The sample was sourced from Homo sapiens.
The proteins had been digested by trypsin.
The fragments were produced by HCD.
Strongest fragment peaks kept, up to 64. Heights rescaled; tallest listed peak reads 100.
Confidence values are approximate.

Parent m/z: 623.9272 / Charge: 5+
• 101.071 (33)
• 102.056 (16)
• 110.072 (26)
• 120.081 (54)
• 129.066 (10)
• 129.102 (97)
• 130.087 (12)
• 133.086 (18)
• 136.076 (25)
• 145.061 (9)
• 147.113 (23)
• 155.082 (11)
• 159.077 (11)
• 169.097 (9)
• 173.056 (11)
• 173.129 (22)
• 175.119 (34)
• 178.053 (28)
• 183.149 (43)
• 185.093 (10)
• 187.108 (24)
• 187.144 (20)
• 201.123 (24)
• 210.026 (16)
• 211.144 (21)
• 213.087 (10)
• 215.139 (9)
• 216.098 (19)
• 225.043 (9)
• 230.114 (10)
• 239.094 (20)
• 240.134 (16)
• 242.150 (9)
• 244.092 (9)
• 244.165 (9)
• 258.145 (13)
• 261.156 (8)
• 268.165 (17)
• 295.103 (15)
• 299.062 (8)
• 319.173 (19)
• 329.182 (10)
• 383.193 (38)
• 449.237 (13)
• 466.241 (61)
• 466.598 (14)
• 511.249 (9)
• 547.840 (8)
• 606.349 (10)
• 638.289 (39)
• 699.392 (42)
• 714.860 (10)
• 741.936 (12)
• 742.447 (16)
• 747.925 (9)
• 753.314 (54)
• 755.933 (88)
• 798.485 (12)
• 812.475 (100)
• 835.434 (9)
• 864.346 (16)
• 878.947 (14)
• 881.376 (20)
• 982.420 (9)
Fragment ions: 175.119 y1 | 319.173 y3 | 466.241 y4 | 638.289 y6 | 753.314 y7 | 881.376 y8 | 982.420 y9 | 129.102 b2 2+ | 742.447 b6 | 699.392 b12 2+ | 466.598 b12 3+ | 755.933 b13 2+ | 812.475 b14 2+ | 864.346 y8-NH3 | 145.061 GS internal | 173.056 GD internal | 183.149 LP-CO internal | 211.144 LP internal | 216.098 DQ-CO internal | 230.114 QT internal | 240.134 KE-H2O internal | 244.092 DQ internal | 258.145 KE internal | 268.165 PLG internal | 383.193 PLGD internal | 511.249 PLGDQ internal | 101.071 Q immonium | 102.056 E immonium | 120.081 F immonium
Hits:
#1 KKEKEVVVRADDLLPLGDQTQDGDFGSR (90%)
Calculated monoisotopic mass: 3114.5946 Da
Precursor mass error: +1.6 ppm
Explained intensity: 65%
Protein: U4/U6.U5 tri-snRNP-associated protein 1 (SART1, O43290)
Protein positions: 411-438
Measured neutral mass: 3114.600 Da
Stretches of unproven order: E3-V6, V7-D12, P15-Q19, G23-D24, G26-S27